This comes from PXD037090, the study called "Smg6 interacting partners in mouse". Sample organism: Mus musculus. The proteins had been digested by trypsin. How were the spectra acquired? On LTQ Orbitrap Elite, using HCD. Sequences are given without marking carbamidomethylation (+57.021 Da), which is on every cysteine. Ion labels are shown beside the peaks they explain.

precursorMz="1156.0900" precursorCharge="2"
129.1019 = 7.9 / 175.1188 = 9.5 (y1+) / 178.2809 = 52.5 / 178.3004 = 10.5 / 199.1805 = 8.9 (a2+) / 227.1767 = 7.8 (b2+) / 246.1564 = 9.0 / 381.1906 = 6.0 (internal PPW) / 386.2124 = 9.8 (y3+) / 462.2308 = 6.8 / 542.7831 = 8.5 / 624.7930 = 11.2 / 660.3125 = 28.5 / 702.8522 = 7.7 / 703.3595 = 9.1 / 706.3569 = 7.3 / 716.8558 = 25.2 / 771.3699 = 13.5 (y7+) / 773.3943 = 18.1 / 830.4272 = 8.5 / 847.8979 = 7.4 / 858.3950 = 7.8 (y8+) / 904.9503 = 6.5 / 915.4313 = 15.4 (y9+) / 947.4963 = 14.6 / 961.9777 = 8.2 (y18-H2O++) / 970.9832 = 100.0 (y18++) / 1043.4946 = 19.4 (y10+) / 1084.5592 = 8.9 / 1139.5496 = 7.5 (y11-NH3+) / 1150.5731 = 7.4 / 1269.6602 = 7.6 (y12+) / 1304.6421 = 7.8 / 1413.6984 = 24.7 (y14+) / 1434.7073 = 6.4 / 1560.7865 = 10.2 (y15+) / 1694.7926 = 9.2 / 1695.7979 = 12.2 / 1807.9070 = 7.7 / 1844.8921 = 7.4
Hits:
#1 LIGSPPWFGSLIQGSPNSSPNR [confident, 99%]
Mods: none
Theoretical neutral mass: 2310.1757 Da
Error: -4.4 ppm
Share of listed intensity explained: 46%
Backbone bonds with an ion: 11 of 21
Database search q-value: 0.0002
Taxon: Mus musculus